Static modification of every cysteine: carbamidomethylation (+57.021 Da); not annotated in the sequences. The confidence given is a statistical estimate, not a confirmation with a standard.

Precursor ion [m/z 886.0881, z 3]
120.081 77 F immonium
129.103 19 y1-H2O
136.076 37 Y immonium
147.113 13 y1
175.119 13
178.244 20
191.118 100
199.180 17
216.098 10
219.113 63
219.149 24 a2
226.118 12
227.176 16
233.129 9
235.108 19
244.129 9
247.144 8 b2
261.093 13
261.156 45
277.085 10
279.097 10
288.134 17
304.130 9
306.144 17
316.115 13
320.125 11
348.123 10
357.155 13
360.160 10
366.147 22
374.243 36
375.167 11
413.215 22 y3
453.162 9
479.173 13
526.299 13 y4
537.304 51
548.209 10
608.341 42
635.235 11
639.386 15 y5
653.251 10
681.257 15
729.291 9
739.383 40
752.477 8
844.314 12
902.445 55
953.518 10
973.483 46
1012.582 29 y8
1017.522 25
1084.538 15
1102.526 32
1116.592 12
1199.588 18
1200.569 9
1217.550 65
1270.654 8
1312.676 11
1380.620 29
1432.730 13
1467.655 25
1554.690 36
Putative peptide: FVTNTEAM[Oxidation]EAEFEEPYILIHEK, probability 90%
Modified residues: oxidation on M8 | Elemental formula: C120H178N26O40S | Mass error: +0.4 ppm | Backbone bonds with an ion: 6 of 21 | Measured neutral mass: 2655.242 Da | Order not fixed by the main ion series: F1-V2, T3-E14, P15-I17, H20-E21

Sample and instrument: Source species: Moorella thermoacetica ATCC 39073. Recorded for this sample: strain: ATCC 39073. Digest: trypsin. The measurements used Orbitrap Fusion Lumos as the mass spectrometer and HCD for fragmentation.